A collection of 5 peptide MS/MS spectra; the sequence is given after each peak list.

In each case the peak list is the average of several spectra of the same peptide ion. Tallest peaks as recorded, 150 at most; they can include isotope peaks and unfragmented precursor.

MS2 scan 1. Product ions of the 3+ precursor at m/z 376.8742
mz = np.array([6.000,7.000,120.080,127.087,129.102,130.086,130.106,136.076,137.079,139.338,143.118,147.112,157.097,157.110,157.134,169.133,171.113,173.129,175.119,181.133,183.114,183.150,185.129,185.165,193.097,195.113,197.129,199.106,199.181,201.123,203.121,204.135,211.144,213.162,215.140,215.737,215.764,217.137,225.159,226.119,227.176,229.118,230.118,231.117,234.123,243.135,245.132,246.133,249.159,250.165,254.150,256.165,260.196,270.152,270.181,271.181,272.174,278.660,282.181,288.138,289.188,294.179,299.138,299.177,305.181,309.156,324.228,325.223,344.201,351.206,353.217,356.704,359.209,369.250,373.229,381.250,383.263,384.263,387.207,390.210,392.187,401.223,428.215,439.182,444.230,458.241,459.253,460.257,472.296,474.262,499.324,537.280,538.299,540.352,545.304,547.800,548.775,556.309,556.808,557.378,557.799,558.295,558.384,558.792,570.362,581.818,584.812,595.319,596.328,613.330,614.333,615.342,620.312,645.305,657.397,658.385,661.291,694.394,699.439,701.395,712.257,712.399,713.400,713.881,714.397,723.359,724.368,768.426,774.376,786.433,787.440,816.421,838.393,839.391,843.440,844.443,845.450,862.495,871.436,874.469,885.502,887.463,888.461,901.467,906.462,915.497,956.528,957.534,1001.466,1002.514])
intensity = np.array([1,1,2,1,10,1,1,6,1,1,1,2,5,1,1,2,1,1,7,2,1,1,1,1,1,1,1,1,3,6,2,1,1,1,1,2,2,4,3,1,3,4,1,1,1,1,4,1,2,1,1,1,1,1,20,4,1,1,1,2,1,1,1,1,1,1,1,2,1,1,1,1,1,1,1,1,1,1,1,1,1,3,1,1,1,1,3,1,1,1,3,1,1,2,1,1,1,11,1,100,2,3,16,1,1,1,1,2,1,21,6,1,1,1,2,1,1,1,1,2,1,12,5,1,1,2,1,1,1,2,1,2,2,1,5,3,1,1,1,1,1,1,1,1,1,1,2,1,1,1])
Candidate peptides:
1. GVLM[+15.9949]VGPPGTGK, probability 99%
Peak identities:
y1: 147.112
y2: 204.135
y3: 305.181
y5: 459.253
y6: 556.309
y6^2+: 278.660
y7: 613.330
y8: 712.399
y8^2+: 356.704
b2: 157.097
b3: 270.181
y1-NH3: 130.086
y6-H2O: 538.299
y7-H2O: 595.319
y8-H2O: 694.394
b4-CH4SO: 353.217
a2: 129.102
int VGP: 254.150
int GPPG: 309.156
int VGPP: 351.206
a2 M+1: 130.106
b3 M+1: 271.181
y5 M+1: 460.257
y7-H2O M+1: 596.328
y7 M+1: 614.333
y7 M+2: 615.342
y8 M+1: 713.400
y8 M+2: 714.397

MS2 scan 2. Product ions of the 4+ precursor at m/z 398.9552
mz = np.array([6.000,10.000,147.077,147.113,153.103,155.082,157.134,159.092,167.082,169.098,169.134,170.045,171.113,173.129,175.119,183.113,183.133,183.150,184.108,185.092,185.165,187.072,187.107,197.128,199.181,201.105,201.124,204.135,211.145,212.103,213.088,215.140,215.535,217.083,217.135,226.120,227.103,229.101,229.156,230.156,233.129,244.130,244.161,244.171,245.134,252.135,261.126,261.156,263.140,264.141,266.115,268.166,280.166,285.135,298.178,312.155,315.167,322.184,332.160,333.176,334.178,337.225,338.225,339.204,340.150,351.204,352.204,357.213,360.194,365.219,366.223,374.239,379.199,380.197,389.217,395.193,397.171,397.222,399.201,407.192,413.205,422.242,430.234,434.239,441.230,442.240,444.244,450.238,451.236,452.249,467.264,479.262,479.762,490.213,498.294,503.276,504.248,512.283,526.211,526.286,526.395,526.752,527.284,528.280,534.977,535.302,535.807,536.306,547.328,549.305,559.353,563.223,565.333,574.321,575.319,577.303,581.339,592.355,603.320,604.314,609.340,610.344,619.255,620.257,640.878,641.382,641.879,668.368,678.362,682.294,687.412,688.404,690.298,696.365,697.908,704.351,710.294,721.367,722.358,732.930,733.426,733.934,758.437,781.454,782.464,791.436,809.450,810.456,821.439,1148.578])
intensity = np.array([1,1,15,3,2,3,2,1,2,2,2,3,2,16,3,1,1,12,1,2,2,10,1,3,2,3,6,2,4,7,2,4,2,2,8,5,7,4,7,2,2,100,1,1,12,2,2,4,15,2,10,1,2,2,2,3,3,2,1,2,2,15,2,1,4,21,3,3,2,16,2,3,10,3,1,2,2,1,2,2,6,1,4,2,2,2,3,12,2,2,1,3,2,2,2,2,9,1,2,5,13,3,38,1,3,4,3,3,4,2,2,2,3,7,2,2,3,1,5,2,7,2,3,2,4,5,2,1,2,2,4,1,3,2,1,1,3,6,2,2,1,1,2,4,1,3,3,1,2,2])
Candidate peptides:
1. TVPM[+15.9949]FNEALAELNK, probability 98%
Peak identities:
y1: 147.113
y2: 261.156
y3: 374.239
y4: 503.276
y5: 574.321
y6: 687.412
y7: 758.437
y8^2+: 444.244
y10: 1148.578
b2: 201.124
b3: 298.178
y2-NH3: 244.130
y3-NH3: 357.213
b2-H2O: 183.113
b3-H2O: 280.166
b5-CH4SO: 528.280
a2: 173.129
y2-NH3 M+1: 245.134
y5 M+1: 575.319
y6 M+1: 688.404

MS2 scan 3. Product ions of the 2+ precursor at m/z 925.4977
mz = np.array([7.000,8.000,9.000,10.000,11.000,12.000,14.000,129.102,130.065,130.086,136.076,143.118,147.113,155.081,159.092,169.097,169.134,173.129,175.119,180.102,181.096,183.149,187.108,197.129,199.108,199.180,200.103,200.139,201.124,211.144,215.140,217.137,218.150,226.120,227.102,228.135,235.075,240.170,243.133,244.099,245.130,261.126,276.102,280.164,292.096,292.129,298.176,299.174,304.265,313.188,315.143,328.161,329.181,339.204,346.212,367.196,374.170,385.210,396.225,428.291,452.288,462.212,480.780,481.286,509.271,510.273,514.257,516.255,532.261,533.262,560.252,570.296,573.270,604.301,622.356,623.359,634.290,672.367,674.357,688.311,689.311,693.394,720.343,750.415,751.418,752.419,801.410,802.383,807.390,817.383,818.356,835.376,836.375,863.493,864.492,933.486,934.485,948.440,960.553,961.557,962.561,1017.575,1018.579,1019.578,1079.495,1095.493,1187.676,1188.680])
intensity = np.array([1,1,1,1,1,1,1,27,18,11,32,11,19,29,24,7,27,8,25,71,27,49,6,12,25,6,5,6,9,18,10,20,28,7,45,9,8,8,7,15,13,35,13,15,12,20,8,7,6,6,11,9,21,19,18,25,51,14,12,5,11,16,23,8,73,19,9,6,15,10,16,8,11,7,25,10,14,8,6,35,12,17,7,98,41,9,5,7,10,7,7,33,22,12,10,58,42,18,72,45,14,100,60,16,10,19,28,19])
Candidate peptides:
1. FPTVSMGLGPIGAIYQAK, probability 99%
Peak identities:
y1: 147.113
y2: 218.150
y3: 346.212
y4: 509.271
y5: 622.356
y6: 693.394
y7: 750.415
y8: 863.493
y9: 960.553
y9^2+: 480.780
y10: 1017.575
y12: 1187.676
b2: 245.130
b7: 720.343
y1-H2O: 129.102
y1-NH3: 130.086
y2-H2O: 200.139
y2-NH3: 201.124
y3-NH3: 329.181
b3-H2O: 328.161
a2: 217.137
int GLG: 228.135
int SMG: 276.102
int PTV-H2O: 280.164
int PTV: 298.176
int PIGA: 339.204
int PTVS: 385.210
int PIGAI: 452.288
int PTVSM: 516.255
int PTVSMG: 573.270
Imm-Y: 136.076
y9^2+ M+1: 481.286
y4 M+1: 510.273
y5 M+1: 623.359
y7 M+1: 751.418
y7 M+2: 752.419
y8 M+1: 864.492
y9 M+1: 961.557
y9 M+2: 962.561
y10 M+1: 1018.579
y10 M+2: 1019.578
y12 M+1: 1188.680

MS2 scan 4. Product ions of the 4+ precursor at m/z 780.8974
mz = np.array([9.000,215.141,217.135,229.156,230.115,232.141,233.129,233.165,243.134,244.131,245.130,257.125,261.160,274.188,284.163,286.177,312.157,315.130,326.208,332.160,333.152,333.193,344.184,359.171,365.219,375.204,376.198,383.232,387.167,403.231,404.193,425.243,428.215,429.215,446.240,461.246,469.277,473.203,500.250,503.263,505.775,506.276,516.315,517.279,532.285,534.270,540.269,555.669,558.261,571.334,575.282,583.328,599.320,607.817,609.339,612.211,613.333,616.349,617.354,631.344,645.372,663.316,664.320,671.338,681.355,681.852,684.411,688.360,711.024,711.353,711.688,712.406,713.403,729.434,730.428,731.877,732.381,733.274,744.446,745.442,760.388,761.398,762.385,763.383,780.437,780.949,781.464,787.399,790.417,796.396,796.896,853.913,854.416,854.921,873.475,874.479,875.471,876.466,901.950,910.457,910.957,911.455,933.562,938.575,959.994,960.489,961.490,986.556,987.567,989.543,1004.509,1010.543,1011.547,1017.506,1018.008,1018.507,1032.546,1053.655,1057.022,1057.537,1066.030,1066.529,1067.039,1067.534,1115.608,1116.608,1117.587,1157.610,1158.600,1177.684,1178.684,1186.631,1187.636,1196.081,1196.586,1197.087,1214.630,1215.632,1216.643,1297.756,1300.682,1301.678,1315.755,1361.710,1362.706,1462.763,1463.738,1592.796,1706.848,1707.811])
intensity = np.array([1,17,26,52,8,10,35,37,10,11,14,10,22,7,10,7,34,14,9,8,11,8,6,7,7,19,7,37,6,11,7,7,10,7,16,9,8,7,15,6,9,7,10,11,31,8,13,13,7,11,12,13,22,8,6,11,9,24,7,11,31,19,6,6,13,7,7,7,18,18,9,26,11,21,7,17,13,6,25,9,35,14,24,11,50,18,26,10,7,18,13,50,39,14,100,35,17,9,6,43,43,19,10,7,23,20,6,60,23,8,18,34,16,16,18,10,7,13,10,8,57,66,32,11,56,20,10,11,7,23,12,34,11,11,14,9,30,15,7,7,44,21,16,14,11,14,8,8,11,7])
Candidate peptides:
1. IVANAFLPYPDVLDETF[+0.9840]GFHEVIAQTGR, probability 99%
Peak identities:
y2: 232.141
y3: 333.193
y4: 461.246
y5: 532.285
y6: 645.372
y7: 744.446
y8: 873.475
y9: 1010.543
y9^2+: 505.775
y10: 1157.610
y11: 1214.630
y11^2+: 607.817
y13: 1463.738
y14: 1592.796
y15: 1707.811
b5: 469.277
b6: 616.349
b7: 729.434
b9: 989.543
b12: 1300.682
y16-H2O^2+: 901.950
b6-NH3: 599.320
b7-NH3: 712.406
int ANA: 257.125
int PDV: 312.157
int NAF: 333.152
int ANAF: 404.193
int PDVL: 425.243
int NAFL: 446.240
int PYPD: 473.203
int PDVLD: 540.269
y9^2+ M+1: 506.276
b6 M+1: 617.354
b7-NH3 M+1: 713.403
b7 M+1: 730.428
y7 M+1: 745.442
y8 M+1: 874.479
y8 M+2: 875.471
y8 M+3: 876.466
y9 M+1: 1011.547
y10 M+1: 1158.600
y11 M+1: 1215.632
y11 M+2: 1216.643
b12 M+1: 1301.678

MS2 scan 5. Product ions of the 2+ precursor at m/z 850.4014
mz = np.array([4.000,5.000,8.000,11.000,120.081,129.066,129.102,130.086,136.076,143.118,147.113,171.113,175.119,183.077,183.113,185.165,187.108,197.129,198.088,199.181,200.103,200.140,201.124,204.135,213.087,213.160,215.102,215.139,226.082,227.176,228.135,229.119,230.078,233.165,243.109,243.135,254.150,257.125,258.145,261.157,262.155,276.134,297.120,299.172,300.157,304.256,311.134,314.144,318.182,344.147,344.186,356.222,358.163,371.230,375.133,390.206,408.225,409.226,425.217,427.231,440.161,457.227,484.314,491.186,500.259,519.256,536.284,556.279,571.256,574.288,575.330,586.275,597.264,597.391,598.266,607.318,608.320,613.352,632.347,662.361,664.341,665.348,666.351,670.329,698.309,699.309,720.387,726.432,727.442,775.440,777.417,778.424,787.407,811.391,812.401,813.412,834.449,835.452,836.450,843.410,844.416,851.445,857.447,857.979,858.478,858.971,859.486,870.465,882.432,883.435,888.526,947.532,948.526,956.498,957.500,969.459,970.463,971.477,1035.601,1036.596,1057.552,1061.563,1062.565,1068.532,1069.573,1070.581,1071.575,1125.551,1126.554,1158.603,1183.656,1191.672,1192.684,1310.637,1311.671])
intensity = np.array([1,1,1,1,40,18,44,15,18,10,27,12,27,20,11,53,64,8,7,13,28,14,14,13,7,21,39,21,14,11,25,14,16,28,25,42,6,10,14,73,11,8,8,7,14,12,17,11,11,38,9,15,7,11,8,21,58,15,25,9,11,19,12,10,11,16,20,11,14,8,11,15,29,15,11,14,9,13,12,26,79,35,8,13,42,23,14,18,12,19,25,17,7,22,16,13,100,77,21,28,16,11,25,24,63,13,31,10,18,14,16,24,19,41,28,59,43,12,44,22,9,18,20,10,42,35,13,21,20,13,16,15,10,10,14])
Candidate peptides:
1. ELM[+15.9949]GQGVSAITGDYSR, probability 99%
Peak identities:
y1: 175.119
y2: 262.155
y3: 425.217
y5: 597.264
y6: 698.309
y7: 811.391
y8: 882.432
y9: 969.459
y10: 1068.532
y11: 1125.551
y13: 1310.637
b2: 243.135
a2: 215.139
Imm-Y: 136.076
y5 M+1: 598.266
y6 M+1: 699.309
y7 M+1: 812.401
y7 M+2: 813.412
y8 M+1: 883.435
y9 M+1: 970.463
y9 M+2: 971.477
y11 M+1: 1126.554

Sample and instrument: organism=Escherichia coli. Ions fragmented via HCD.